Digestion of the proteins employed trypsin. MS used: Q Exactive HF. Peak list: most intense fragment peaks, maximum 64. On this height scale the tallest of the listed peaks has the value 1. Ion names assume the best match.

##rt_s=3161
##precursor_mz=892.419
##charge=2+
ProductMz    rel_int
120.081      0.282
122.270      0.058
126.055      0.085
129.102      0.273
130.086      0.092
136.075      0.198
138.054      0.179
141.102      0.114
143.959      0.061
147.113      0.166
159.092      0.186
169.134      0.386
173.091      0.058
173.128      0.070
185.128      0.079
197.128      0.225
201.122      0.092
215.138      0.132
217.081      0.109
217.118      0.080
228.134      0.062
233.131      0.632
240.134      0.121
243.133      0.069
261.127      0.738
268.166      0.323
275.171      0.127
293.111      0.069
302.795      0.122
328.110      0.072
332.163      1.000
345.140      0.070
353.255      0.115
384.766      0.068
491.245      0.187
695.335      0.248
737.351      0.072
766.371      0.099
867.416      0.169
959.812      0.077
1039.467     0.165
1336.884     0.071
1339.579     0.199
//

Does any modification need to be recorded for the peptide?
Yes. Mods: oxidation on M1.

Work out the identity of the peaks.
y(1)	147.113
y(3)	275.171
y(5)	491.245
y(7)	695.335
y(8)	766.371
y(9)	867.416
y(11)	1039.467
y(14)	1339.579
b(2)	261.127
b(3)	332.163
y(1)-H2O	129.102
y(1)-NH3	130.086
y(2)-NH3	201.122
b(2)-CH4SO	197.128
b(3)-CH4SO	268.166
a(2)	233.131
TA internal	173.091
IA internal	185.128
DT internal	217.081
IGG internal	228.134
GDTA internal	345.140
F immonium	120.081
W immonium	159.092

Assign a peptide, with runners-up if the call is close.
M[+15.9949]IAIGGWGDTAGFSEGAK
Confidence: 99%
Alternatives: -

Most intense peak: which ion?
What appears at m/z 332.163 is b(3), namely the first 3 residues (MIA), charge 1+.

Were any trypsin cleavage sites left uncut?
No.

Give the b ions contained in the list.
b2 and b3.

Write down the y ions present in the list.
y1, y3, y5, y7, y8, y9, y11 and y14.